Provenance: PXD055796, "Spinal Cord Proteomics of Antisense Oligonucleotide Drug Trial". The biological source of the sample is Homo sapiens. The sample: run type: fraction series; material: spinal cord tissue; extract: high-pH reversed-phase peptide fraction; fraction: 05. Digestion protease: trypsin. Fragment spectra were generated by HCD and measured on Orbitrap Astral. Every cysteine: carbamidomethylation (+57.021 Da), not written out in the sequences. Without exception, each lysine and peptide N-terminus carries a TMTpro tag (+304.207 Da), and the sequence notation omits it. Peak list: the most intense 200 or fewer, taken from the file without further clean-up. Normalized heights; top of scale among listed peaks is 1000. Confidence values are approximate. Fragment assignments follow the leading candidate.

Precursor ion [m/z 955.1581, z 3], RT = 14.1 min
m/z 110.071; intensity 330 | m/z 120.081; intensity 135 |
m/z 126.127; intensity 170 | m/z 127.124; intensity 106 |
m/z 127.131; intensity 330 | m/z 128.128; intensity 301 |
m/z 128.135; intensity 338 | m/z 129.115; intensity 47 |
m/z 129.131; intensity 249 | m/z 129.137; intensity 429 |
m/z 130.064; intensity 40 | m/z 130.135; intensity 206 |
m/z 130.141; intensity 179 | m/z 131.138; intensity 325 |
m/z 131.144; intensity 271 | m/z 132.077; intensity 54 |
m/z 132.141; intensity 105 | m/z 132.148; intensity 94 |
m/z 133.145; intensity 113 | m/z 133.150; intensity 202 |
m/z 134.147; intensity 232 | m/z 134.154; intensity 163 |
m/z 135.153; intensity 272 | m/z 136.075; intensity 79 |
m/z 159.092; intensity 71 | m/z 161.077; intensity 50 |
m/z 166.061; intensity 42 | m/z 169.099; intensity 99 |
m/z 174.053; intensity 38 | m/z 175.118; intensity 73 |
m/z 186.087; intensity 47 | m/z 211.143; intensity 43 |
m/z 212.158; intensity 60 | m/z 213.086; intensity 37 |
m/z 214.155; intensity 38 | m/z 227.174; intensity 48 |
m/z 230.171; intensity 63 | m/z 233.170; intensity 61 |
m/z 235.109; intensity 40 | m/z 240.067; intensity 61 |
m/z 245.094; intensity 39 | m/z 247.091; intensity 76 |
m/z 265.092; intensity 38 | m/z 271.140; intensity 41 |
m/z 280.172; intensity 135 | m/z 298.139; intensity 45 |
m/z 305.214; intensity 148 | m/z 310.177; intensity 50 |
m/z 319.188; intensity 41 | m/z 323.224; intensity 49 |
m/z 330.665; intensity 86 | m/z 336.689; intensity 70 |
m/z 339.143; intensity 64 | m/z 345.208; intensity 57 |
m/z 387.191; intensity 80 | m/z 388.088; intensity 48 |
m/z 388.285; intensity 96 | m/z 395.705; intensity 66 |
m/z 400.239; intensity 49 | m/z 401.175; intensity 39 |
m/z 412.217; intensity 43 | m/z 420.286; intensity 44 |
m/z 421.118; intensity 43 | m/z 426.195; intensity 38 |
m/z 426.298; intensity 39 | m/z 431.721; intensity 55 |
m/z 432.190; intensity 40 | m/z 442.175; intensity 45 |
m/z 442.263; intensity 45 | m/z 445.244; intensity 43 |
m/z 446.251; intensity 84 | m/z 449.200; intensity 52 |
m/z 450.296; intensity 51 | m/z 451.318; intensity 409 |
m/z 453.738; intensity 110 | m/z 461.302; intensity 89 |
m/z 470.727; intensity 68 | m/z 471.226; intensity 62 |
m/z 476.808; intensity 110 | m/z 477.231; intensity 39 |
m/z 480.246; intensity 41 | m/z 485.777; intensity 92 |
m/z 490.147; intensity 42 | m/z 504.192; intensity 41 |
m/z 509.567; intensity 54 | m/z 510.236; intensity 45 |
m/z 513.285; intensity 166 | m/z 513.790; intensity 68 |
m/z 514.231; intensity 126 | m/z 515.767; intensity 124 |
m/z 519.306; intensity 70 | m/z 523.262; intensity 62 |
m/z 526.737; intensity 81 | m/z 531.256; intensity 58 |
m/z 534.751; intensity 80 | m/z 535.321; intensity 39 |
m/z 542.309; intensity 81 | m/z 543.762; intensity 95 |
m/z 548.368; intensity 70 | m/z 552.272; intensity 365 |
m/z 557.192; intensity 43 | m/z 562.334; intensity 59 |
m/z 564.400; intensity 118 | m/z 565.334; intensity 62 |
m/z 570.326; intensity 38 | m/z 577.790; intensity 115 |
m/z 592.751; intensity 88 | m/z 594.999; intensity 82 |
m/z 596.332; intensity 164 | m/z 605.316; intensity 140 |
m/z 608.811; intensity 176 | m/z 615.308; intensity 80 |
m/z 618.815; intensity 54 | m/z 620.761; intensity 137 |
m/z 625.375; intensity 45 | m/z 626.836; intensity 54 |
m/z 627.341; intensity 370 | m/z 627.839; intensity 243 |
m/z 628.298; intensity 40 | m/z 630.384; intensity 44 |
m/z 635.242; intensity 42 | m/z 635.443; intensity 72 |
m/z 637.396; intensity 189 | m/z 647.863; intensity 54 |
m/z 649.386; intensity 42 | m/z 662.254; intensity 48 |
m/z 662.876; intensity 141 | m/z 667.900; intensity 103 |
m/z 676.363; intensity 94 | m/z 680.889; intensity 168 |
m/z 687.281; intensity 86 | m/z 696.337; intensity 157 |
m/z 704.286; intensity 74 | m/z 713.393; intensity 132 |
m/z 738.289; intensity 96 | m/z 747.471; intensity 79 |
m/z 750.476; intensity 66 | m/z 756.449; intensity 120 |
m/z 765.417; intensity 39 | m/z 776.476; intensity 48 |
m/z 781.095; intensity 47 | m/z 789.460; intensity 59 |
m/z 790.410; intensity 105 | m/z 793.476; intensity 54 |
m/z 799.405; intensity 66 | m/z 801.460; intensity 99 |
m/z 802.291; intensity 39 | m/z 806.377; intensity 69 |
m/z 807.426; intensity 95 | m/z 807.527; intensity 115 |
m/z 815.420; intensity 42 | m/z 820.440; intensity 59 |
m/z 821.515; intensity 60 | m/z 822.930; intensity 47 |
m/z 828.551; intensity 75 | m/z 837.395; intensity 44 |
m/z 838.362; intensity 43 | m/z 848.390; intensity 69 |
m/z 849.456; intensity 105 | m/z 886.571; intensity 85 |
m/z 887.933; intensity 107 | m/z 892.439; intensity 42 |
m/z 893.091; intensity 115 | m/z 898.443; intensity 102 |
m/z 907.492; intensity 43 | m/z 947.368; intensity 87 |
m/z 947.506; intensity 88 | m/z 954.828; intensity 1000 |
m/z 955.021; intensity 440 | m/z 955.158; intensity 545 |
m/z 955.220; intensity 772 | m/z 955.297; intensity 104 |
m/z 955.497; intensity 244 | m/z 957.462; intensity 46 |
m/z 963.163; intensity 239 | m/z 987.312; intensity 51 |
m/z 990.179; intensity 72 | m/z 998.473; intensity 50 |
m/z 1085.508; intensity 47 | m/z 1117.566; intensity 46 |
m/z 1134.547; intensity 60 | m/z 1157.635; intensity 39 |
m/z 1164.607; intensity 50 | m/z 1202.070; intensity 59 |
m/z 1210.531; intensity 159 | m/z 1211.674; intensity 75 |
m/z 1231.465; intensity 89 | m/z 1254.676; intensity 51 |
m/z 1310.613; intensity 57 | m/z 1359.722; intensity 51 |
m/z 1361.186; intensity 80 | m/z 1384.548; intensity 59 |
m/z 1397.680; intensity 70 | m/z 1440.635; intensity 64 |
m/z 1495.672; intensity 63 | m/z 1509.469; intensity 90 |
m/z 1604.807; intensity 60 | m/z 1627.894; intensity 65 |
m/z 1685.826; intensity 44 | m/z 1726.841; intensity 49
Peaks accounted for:
y1 +K	451.318
y2 +W	637.396
y3 +L	750.476
y4 +A	821.515
b4	605.316
b5 +A	676.363
b6 +N	790.410
b14	1726.841
y11-H2O(2+)	815.420
b8-H2O	957.462
b9-H2O	1085.508
parent(3+)	955.158
F immonium	120.081
Y immonium	136.075
W immonium	159.092
tag ion	305.214
tag reporter	126.127
tag reporter	127.124
tag reporter	127.131
tag reporter	128.128
tag reporter	128.135
tag reporter	129.131
tag reporter	129.137
tag reporter	130.135
tag reporter	130.141
tag reporter	131.138
tag reporter	131.144
tag reporter	132.141
tag reporter	132.148
tag reporter	133.145
tag reporter	133.150
tag reporter	134.147
tag reporter	134.154
tag reporter	135.153
parent(3+) M+1	955.497
Possible identities:
1. GDGAANQGQIFEAYNMAALWK, probability 90%
Mods: only the fixed ones
Formula: C116[13C]14H197N29[15N]4O37S
Precursor mass error: -3.3 ppm
Share of listed intensity explained: 31%
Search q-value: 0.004
Protein: Pyruvate dehydrogenase E1 component subunit alpha, somatic form, mitochondrial (PDHA1, P08559)
Protein positions: 195-215
Measured neutral mass: 2862.452 Da